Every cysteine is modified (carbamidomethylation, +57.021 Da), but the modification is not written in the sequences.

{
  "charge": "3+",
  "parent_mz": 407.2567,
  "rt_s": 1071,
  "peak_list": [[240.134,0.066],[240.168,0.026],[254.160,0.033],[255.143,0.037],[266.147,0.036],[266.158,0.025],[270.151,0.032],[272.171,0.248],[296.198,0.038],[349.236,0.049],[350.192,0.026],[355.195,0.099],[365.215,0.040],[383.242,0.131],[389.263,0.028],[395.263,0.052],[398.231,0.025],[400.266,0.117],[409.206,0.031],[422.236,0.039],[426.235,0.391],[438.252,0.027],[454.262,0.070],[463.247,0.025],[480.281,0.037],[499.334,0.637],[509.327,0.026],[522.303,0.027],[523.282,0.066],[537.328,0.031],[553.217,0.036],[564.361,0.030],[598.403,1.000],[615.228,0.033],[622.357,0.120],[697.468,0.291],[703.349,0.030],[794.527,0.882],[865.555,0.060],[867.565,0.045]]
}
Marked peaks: 240.134 -> b2-H2O | 254.160 -> y2-H2O | 255.143 -> y2-NH3 | 266.147 -> internal PAP | 272.171 -> y2 | 296.198 -> internal PVV | 349.236 -> y6++ | 355.195 -> b3 | 365.215 -> internal PAPV | 383.242 -> y3-NH3 | 395.263 -> internal PVVV | 400.266 -> y3 | 409.206 -> b4-NH3 | 426.235 -> b4 | 499.334 -> y4 | 523.282 -> b5 | 537.328 -> y10-H2O++ | 598.403 -> y5 | 622.357 -> b6 | 697.468 -> y6 | 794.527 -> y7 | 865.555 -> y8
Top candidate: KEPAPVVVKPR
Confidence in the match: 99%
Lower-ranked matches: -
Theoretical neutral mass: 1218.7448 Da
Mass error: +2.8 ppm
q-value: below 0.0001
From protein: NnrU family membrane protein (CCNA_00743, A0A0H3C4H8)
Location: 147-157
Precursor neutral mass: 1218.748 Da
Residues whose order the peaks leave open: K1-P3, P10-R11

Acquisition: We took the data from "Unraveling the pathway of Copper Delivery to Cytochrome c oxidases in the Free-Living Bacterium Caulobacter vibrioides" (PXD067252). Species of origin: Caulobacter vibrioides NA1000. Recorded for this sample: strain: NA1000; material: whole cells. Protein cleavage by trypsin. The spectra were recorded on timsTOF Pro.